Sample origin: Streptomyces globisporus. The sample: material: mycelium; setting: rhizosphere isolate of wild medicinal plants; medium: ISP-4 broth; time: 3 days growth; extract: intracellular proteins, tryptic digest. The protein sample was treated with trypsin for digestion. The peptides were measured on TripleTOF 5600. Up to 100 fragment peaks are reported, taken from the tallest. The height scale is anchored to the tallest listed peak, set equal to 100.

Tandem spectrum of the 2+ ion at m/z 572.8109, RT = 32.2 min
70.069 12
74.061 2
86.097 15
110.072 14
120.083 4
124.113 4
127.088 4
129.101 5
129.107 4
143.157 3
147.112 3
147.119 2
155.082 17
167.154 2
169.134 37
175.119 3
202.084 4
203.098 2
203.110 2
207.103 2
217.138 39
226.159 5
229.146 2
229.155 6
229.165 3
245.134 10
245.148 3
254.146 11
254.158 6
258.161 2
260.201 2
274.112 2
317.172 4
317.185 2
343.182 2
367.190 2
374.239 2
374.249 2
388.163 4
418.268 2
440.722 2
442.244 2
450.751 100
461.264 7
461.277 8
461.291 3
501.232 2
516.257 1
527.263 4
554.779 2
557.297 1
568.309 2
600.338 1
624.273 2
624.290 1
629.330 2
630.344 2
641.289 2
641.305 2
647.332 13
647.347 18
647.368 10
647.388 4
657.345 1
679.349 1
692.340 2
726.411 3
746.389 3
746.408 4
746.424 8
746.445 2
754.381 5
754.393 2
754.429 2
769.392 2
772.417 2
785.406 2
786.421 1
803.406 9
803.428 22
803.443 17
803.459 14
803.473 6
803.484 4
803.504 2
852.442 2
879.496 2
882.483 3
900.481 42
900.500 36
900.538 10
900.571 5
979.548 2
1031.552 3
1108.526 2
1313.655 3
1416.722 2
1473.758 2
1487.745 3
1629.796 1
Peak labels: [(86.097, "L/I immonium"), (147.112, "y1+"), (217.138, "a2+"), (245.134, "b2+"), (260.201, "y2+"), (374.239, "y3+"), (388.163, "internal-WSN"), (442.244, "y8-NH3++"), (450.751, "y8++"), (461.277, "y4+"), (527.263, "internal-PGVWS"), (629.330, "y5-H2O+"), (641.305, "internal-PGVWSN"), (647.347, "y5+"), (746.424, "y6+"), (786.421, "y7-NH3+"), (803.443, "y7+"), (882.483, "y8-H2O+"), (900.500, "y8+"), (1031.552, "y9+")]
Top hit: LMPGVWSNLK
Confidence in the match: 0.99
Lower-ranked matches: n/a
PTMs: none | Formula: C53H85N13O13S | Calculated monoisotopic mass: 1143.6111 Da | Mass error: -3.3 ppm | Intensity explained: 41% | Protein: Haloacetate dehalogenase (Q8GMG5) | Location: 179-188 | Organism: Streptomyces globisporus | Precursor neutral mass: 1143.607 Da | Residues the ladder does not order: none